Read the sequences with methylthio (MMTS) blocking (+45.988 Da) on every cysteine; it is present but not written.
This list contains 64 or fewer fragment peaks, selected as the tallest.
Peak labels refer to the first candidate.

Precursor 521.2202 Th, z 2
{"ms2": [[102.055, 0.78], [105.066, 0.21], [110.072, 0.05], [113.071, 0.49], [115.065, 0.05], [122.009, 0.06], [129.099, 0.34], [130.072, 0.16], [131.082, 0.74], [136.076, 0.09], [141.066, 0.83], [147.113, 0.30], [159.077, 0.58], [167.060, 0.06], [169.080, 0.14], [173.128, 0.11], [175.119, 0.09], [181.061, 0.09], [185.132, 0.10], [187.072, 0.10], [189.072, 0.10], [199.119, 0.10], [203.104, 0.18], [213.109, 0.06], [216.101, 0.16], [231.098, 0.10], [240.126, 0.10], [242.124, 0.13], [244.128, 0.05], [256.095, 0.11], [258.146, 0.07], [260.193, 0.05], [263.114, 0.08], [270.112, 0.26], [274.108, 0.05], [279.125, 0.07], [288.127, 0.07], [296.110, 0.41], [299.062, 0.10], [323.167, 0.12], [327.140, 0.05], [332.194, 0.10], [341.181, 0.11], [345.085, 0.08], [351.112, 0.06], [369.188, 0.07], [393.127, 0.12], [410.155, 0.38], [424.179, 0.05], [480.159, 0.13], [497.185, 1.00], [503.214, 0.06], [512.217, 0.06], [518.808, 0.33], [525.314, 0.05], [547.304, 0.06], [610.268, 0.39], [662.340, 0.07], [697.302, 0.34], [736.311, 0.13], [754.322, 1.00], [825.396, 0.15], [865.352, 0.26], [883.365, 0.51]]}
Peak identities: 102.055 imm E | 131.082 a2 | 141.066 b2-18 | 147.113 y1 | 159.077 b2 | 187.072 EG internal | 203.104 TE-28 internal | 231.098 TE internal | 258.146 GSL internal | 270.112 b3-18 | 296.110 y2 | 393.127 y3-17 | 410.155 y3 | 480.159 y4-17 | 497.185 y4 | 512.217 prec-18^2 | 610.268 y5 | 697.302 y6 | 736.311 y7-18 | 754.322 y7 | 865.352 y8-18 | 883.365 y8
ID: GTEGSLSNCK
ID confidence: 99%
Lower-ranked matches: none close
Modifications: only the fixed ones; Molecular formula: C39H68N12O17S2; Error: -0.8 ppm; Bond coverage: 8 of 9; Precursor neutral mass: 1040.426 Da

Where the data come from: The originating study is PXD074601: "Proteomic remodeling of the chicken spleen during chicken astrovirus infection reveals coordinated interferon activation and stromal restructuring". The analysed material came from Gallus gallus. The digestion used trypsin. Acquisition instrument: Q Exactive.